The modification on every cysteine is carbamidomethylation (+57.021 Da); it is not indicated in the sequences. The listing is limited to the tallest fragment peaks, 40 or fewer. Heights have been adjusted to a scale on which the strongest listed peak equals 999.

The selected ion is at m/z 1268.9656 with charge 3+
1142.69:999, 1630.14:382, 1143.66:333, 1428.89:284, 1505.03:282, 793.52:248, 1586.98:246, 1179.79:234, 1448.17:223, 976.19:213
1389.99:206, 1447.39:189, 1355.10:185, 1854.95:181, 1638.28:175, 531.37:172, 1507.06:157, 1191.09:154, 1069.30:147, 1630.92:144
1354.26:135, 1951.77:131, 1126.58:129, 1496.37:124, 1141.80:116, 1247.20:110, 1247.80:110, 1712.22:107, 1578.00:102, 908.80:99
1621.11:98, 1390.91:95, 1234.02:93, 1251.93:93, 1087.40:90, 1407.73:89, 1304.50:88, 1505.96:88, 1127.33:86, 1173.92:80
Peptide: LGVNYSYDDATLLKDADYVFLGTKPHDFDALATR
Est. probability: 90%
Lower-ranked matches: none found
Monoisotopic mass: 3803.8683 Da | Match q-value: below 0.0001
Annotated peaks:
* 531.37 = y5+
* 793.52 = y7+
* 976.19 = y17++
* 1069.30 = y19++
* 1126.58 = y20++
* 1142.69 = y10+
* 1143.66 = y10+ M+1
* 1191.09 = y21++
* 1247.20 = y22++
* 1354.26 = y24++
* 1389.99 = y25++
* 1407.73 = b13-H2O+
* 1428.89 = y13+
* 1447.39 = y26++
* 1505.03 = y27++
* 1507.06 = b27++
* 1621.11 = y29-H2O++
* 1630.14 = y29++
* 1854.95 = b17+

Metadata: Source organism: Staphylococcus aureus subsp. aureus str. Newman. Experimental condition: strain: Newman; material: cells; medium: chemically defined medium without methionine; treatment: methionine addition after methionine deprivation; dose: 10 mM methionine; time: 240 min after methionine addition; method: Orbitrap Elite, label-free. The enzyme used for digestion was trypsin. Note that fragmentation was by CID. MS2 resolution: low (0.5 m/z tolerance).